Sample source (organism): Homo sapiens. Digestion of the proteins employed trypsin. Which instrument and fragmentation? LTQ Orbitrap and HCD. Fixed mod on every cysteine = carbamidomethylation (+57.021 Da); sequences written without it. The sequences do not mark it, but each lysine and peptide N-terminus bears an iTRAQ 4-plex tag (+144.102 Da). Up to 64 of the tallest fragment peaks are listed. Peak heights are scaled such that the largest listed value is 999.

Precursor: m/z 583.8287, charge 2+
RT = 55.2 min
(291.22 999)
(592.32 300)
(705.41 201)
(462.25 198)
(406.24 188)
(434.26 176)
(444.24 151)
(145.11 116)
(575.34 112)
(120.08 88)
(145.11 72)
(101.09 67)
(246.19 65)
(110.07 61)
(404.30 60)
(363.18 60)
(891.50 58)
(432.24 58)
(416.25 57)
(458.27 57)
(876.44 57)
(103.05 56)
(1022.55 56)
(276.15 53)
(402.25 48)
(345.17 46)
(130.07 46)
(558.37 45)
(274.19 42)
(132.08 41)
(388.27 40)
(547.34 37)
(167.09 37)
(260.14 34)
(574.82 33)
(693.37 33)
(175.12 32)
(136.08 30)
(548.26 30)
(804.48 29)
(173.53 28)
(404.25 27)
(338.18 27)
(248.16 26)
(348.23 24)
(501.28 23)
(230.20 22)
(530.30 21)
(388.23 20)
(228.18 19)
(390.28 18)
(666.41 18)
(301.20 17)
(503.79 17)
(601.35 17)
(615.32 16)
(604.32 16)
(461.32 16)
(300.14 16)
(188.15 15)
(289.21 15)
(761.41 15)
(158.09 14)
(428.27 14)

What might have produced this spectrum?
MSVIWDK
Confidence: 99%

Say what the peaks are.
mz,ion
291.22,y1
406.24,y2
592.32,y3
705.41,y4
804.48,y5
891.50,y6
276.15,b1
363.18,b2
462.25,b3
575.34,b4
761.41,b5
876.44,b6
274.19,y1-NH3
388.23,y2-H2O
345.17,b2-H2O
444.24,b3-H2O
248.16,a1
434.26,a3
547.34,a4
574.82,precursor-H2O^2

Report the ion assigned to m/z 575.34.
m/z 575.34 is identified as b4, representing the first 4 residues (MSVI), charge 1+.

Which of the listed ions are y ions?
y1, y2, y3, y4, y5 and y6.

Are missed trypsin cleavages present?
No site was missed.

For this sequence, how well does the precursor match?
+1.7 ppm, based on a calculated m/z of 583.8277.